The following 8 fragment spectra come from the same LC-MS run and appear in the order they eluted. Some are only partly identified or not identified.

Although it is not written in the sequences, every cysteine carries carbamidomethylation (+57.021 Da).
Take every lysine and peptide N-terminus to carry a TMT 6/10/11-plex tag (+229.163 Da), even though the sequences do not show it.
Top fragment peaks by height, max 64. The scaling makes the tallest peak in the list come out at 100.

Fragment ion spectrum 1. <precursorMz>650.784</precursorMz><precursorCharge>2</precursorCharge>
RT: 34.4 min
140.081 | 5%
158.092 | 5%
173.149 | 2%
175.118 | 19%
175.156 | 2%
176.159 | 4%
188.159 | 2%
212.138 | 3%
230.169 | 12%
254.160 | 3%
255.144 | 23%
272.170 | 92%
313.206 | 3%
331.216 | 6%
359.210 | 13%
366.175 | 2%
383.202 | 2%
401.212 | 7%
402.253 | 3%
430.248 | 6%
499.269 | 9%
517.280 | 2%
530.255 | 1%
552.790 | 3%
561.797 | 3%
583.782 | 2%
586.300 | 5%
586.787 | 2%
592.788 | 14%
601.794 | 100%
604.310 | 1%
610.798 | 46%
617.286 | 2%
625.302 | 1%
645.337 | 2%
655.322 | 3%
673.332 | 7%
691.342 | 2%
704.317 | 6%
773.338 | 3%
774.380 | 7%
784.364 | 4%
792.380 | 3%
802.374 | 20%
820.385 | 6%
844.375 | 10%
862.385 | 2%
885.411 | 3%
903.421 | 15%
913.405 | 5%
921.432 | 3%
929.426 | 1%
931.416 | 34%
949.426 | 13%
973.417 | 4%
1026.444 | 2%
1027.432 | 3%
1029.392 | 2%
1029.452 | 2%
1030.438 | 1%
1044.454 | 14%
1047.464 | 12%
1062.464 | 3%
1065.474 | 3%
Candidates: {"EAS(ph)SSEEPR": "more likely than not", "EASS(ph)SEEPR": "less likely", "EASSS(ph)EEPR": "less likely"}
Protein's organism: Homo sapiens; Neutral mass: 1299.553 Da
Peaks accounted for (first sequence): {"y1-NH3": 158.092, "y1": 175.118, "intact tag": 230.169, "y2-H2O": 254.160, "y2-NH3": 255.144, "y2": 272.170, "a1": 331.216, "b1": 359.210, "y3-H2O": 383.202, "y3": 401.212, "a2": 402.253, "b2": 430.248, "b3-H3PO4": 499.269, "y4": 530.255, "b4-H3PO4": 586.300, "prec-H3PO4^2+": 601.794, "y5": 617.286, "b5-H3PO4": 673.332, "y6": 704.317, "y7-H3PO4": 773.338, "b6-H3PO4": 802.374, "y8-H3PO4": 844.375, "b7-H3PO4": 931.416, "b7": 1029.392}

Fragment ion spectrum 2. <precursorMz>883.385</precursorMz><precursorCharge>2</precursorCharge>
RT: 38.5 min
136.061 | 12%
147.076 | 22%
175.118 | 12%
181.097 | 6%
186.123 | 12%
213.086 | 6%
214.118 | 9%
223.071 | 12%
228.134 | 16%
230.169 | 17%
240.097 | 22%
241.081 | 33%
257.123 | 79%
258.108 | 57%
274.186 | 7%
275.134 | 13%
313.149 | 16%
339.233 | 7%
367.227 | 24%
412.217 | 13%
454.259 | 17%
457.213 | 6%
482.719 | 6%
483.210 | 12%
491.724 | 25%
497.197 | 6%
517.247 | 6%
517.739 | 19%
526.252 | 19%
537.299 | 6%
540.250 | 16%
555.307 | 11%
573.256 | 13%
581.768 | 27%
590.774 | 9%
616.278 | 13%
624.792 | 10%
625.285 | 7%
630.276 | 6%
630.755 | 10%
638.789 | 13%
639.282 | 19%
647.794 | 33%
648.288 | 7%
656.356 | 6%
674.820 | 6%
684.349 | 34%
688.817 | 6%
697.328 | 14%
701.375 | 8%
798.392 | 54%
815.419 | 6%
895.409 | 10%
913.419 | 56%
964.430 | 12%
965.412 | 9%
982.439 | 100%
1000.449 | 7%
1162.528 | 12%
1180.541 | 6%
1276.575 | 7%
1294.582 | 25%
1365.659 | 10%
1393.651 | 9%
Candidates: {"HSTENDS(ph)PTNVQQ": "almost certain"}
Modified residues: phosphorylation on S7; Protein's organism: Homo sapiens; Neutral mass: 1764.755 Da
Peaks accounted for: {"y1": 147.076, "internal NV-CO": 186.123, "internal NV": 214.118, "internal VQ": 228.134, "intact tag": 230.169, "y2-H2O": 257.123, "y2-NH3": 258.108, "y2": 275.134, "internal PTN": 313.149, "a1": 339.233, "b1": 367.227, "internal PTNV": 412.217, "b2": 454.259, "b6^2+": 457.213, "b7-H3PO4^2+": 491.724, "b3-H2O": 537.299, "b8-H3PO4^2+": 540.250, "b3": 555.307, "b9-H3PO4^2+": 590.774, "b9-H2O^2+": 630.755, "b10-H3PO4^2+": 647.794, "a4": 656.356, "b4": 684.349, "b11-H3PO4^2+": 697.328, "b5": 798.392, "b6-H2O": 895.409, "b6": 913.419, "b7-H3PO4": 982.439, "b9-H3PO4": 1180.541, "b10-H3PO4": 1294.582, "b11-H3PO4": 1393.651}

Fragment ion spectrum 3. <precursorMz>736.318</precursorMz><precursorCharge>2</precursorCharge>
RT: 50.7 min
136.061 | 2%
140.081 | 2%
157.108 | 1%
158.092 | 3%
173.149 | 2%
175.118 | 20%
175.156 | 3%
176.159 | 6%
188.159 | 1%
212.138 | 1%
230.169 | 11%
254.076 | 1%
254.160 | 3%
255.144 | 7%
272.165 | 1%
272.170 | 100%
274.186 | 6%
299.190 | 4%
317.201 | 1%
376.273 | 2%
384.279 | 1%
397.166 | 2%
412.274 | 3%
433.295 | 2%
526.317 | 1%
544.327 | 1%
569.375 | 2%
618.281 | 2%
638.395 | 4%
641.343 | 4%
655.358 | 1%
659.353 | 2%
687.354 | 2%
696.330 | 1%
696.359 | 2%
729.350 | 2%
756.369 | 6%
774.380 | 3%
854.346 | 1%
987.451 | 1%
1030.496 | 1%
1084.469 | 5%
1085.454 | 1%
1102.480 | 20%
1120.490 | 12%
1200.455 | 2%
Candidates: {"S(ph)LNDDGSSDPR": "highly likely"}
Modified residues: phosphorylation on S1; Protein's organism: Homo sapiens; Neutral mass: 1470.621 Da
Peaks accounted for: {"y1-H2O": 157.108, "y1-NH3": 158.092, "y1": 175.118, "intact tag": 230.169, "y2-H2O": 254.160, "y2-NH3": 255.144, "y2": 272.170, "b1": 397.166, "b2-H3PO4": 412.274, "b3-H3PO4": 526.317, "y6": 618.281, "b4-H3PO4": 641.343, "b5-H3PO4": 756.369, "b5": 854.346, "b8-H3PO4": 987.451, "b9-H3PO4": 1102.480, "b9": 1200.455}

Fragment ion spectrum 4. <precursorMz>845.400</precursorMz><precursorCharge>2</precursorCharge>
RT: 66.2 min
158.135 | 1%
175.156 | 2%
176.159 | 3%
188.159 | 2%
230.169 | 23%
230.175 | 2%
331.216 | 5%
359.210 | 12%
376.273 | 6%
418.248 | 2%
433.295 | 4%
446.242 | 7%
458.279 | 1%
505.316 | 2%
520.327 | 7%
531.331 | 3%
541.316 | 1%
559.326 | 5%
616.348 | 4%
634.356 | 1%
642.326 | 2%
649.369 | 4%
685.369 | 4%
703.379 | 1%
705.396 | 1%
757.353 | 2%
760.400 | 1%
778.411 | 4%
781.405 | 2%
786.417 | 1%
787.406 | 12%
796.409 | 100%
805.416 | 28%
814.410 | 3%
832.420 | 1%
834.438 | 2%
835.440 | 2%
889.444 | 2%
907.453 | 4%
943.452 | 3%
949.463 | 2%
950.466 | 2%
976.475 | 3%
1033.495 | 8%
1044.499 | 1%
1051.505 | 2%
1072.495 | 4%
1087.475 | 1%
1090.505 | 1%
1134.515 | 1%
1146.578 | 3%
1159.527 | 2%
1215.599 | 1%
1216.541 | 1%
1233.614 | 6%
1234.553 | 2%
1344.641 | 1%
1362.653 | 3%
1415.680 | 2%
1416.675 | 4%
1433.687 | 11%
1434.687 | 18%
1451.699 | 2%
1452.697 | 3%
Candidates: {"ESLGS(ph)EEESGK": "almost certain"}
Modified residues: phosphorylation on S5; Protein's organism: Homo sapiens; Neutral mass: 1688.785 Da
Peaks accounted for: {"intact tag": 230.169, "a1": 331.216, "b1": 359.210, "y1": 376.273, "a2": 418.248, "y2": 433.295, "b2": 446.242, "y3": 520.327, "a3": 531.331, "b3-H2O": 541.316, "b3": 559.326, "b4": 616.348, "y4": 649.369, "b5-H3PO4": 685.369, "y5-H2O": 760.400, "y5": 778.411, "prec-H3PO4^2+": 796.409, "b6-H3PO4": 814.410, "y6-H2O": 889.444, "y6": 907.453, "b7-H3PO4": 943.452, "y7-H3PO4": 976.475, "y8-H3PO4": 1033.495, "b8-H3PO4": 1072.495, "y9-H3PO4": 1146.578, "b9-H3PO4": 1159.527, "b10-H3PO4": 1216.541, "y10-H3PO4": 1233.614}

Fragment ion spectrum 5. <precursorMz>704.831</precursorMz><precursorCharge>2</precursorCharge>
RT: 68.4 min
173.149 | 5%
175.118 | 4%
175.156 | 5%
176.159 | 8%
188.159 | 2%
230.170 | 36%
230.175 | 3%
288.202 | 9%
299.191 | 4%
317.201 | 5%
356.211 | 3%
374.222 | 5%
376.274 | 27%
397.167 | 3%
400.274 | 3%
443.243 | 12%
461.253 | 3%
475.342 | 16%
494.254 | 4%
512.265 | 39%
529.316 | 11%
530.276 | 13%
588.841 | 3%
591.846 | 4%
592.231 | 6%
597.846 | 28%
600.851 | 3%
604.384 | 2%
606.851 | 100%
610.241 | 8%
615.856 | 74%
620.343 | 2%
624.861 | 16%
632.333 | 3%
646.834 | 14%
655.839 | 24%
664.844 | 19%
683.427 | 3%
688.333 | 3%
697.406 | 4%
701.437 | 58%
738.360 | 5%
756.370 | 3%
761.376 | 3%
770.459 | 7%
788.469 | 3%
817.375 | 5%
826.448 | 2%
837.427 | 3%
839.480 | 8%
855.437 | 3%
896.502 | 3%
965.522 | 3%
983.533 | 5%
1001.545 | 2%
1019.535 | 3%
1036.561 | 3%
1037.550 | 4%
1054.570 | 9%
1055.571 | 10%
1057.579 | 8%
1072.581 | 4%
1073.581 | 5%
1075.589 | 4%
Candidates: {"SGS(ph)S(ph)PEVK": "highly likely", "S(ph)GSS(ph)PEVK": "less likely"}
Modified residues: phosphorylation on S3 and phosphorylation on S4; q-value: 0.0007; Protein's organism: Homo sapiens; Neutral mass: 1407.647 Da
Peaks accounted for (first sequence): {"intact tag": 230.170, "b1": 317.201, "b2-H2O": 356.211, "b2": 374.222, "y1": 376.274, "b3-H3PO4": 443.243, "y2": 475.342, "y3": 604.384, "b4-H3PO4": 610.241, "prec-H3PO4^2+": 655.839, "y4-H2O": 683.427, "y4": 701.437, "y5-H3PO4": 770.459}

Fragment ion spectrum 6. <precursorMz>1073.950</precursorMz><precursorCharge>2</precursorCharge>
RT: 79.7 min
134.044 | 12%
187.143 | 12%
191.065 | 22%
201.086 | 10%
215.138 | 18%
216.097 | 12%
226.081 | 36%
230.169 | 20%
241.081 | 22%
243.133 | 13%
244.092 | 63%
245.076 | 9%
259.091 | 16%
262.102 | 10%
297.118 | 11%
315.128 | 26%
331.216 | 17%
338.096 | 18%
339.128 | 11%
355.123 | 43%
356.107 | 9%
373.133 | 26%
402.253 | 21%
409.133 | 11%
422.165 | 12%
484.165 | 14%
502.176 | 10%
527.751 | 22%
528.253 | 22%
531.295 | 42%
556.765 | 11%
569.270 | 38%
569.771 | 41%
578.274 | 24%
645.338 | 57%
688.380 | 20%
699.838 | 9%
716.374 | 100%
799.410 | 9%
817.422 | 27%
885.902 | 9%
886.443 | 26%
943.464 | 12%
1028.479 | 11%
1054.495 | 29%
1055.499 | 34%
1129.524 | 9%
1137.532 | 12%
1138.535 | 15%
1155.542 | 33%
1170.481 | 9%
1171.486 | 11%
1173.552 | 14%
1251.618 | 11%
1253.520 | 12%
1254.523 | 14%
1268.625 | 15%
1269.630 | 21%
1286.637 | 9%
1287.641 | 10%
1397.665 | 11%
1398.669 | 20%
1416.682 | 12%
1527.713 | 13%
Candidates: {"TAENATS(ph)GETLEENEAGD": "almost certain"}
Modified residues: phosphorylation on S7; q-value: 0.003; Protein's organism: Homo sapiens; Neutral mass: 2145.885 Da
Peaks accounted for: {"y1": 134.044, "y2": 191.065, "intact tag": 230.169, "y3-H2O": 244.092, "y3": 262.102, "internal AEN-H2O": 297.118, "internal AEN": 315.128, "b1": 331.216, "y4-H2O": 373.133, "b2": 402.253, "internal EENE": 502.176, "b3": 531.295, "b4": 645.338, "a5": 688.380, "b5": 716.374, "b6-H2O": 799.410, "b6": 817.422, "b7-H3PO4": 886.443, "b8-H3PO4": 943.464, "b9": 1170.481, "b9 iso1": 1171.486, "b10-H3PO4": 1173.552, "b10-H2O": 1253.520, "b10-H2O iso1": 1254.523, "b11-H3PO4": 1286.637, "b11-H3PO4 iso1": 1287.641}

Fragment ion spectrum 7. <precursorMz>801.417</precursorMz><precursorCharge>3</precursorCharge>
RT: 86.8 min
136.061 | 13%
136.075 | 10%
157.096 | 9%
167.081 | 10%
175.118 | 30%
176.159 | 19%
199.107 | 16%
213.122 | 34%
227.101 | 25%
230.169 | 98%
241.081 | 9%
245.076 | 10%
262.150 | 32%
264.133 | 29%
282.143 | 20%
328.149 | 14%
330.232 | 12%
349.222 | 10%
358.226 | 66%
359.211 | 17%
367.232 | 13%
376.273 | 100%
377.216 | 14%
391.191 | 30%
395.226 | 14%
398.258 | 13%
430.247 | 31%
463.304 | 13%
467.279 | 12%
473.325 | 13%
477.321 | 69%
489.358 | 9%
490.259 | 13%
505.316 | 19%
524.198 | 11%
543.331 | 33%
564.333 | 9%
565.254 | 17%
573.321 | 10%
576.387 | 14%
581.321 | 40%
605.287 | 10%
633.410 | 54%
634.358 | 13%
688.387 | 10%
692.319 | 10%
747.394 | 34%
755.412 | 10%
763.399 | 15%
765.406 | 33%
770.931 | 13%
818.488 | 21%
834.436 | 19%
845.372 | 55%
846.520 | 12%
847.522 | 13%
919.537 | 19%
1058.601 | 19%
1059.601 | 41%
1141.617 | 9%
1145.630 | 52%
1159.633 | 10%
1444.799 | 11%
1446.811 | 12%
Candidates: {"QPGS(ph)PSPPSIPETGQGVTK": "highly likely"}
Modified residues: phosphorylation on S4; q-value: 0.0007; Protein's organism: Homo sapiens; Neutral mass: 2401.229 Da
Peaks accounted for: {"intact tag": 230.169, "internal PSP-H2O": 264.133, "internal PSP": 282.143, "internal PET": 328.149, "a1": 330.232, "b1": 358.226, "y1": 376.273, "internal PPSI": 395.226, "y2": 477.321, "y9^2+": 573.321, "y3": 576.387, "b4-H3PO4": 581.321, "y4": 633.410, "b6-H3PO4": 765.406, "y6": 818.488, "b6-H2O": 845.372, "y7": 919.537, "y9": 1145.630, "b10-H3PO4": 1159.633}

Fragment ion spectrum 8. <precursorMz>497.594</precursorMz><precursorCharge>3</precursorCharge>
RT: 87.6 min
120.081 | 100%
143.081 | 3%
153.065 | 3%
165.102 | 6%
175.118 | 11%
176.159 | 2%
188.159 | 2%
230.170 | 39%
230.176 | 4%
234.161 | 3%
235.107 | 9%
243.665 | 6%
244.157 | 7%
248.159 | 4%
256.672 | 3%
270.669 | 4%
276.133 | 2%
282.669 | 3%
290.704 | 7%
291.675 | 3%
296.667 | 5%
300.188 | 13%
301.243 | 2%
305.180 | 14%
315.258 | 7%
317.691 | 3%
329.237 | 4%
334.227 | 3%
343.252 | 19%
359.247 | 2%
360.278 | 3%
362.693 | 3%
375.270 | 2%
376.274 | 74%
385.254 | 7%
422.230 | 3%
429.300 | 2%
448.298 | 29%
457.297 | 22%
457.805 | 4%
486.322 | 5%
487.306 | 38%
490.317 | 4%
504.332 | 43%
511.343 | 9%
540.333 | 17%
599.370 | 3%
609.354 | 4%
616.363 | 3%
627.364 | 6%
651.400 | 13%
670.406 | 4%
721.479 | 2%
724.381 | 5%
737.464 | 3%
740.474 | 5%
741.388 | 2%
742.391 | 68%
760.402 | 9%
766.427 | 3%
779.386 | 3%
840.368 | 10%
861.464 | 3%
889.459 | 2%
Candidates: {"LNT(ph)SDFQK": "highly likely"}
Modified residues: phosphorylation on T3; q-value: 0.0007; Protein's organism: Homo sapiens; Neutral mass: 1489.760 Da
Peaks accounted for: {"imm. F": 120.081, "intact tag": 230.170, "y2-NH3^2+": 244.157, "internal FQ": 276.133, "a1": 315.258, "y3-NH3^2+": 317.691, "b1": 343.252, "y1-NH3": 359.247, "y1": 376.274, "a2": 429.300, "b2": 457.297, "y2-H2O": 486.322, "y2-NH3": 487.306, "y2": 504.332, "b3-H3PO4": 540.333, "b4-H3PO4": 627.364, "y3": 651.400, "b5-H3PO4": 742.391, "y4": 766.427, "b5": 840.368, "b6-H3PO4": 889.459}

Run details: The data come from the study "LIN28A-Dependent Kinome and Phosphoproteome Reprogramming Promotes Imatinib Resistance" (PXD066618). The biological source of the sample is Homo sapiens. Protein cleavage by trypsin. MS/MS on Q Exactive Plus, fragmentation by HCD.